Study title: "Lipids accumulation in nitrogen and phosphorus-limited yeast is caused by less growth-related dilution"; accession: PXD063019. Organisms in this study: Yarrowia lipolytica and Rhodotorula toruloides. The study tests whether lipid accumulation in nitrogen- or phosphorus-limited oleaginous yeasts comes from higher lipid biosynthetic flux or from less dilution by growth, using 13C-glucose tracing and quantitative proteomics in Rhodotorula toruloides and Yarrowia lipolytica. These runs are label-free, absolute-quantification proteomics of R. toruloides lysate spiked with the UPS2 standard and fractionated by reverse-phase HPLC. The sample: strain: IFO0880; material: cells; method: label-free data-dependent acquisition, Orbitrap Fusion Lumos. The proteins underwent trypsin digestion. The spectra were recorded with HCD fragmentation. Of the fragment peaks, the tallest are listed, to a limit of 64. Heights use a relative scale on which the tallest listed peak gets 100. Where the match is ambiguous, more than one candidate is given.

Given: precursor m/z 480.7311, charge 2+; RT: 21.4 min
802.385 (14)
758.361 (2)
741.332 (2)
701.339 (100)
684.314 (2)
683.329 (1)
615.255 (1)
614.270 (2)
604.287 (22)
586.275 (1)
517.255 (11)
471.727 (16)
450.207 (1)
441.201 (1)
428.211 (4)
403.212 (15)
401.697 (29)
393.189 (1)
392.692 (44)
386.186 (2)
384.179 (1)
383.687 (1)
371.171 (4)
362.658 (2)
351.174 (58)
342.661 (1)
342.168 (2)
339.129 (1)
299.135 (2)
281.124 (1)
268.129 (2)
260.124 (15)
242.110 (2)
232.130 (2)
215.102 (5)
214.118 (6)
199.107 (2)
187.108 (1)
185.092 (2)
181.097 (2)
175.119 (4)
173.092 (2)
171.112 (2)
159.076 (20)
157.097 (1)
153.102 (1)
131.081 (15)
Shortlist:
1. SATPSNPMR (99%)
Formula: C38H65N13O14S | Calculated mass: 959.4495 Da | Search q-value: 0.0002 | Precursor neutral mass: 959.448 Da
Assignments:
802.385 (14) y7
758.361 (2) ?
741.332 (2) ?
701.339 (100) y6
684.314 (2) y6-NH3
683.329 (1) y6-H2O
615.255 (1) ?
614.270 (2) ?
604.287 (22) y5
586.275 (1) y5-H2O
517.255 (11) y4
471.727 (16) parent-H2O++
450.207 (1) ?
441.201 (1) ?
428.211 (4) y8-H2O++
403.212 (15) y3
401.697 (29) y7++
393.189 (1) ?
392.692 (44) y7-H2O++
386.186 (2) y3-NH3
384.179 (1) ?
383.687 (1) ?
371.171 (4) ?
362.658 (2) ?
351.174 (58) y6++
342.661 (1) y6-NH3++
342.168 (2) y6-H2O++
339.129 (1) ?
299.135 (2) PSN internal
281.124 (1) PSN-H2O internal
268.129 (2) ?
260.124 (15) b3
242.110 (2) ?
232.130 (2) a3
215.102 (5) ?
214.118 (6) ?
199.107 (2) TP internal
187.108 (1) ?
185.092 (2) PS internal
181.097 (2) TP-H2O internal
175.119 (4) y1
173.092 (2) AT internal
171.112 (2) TP-CO internal
159.076 (20) b2
157.097 (1) PS-CO internal
153.102 (1) ?
131.081 (15) a2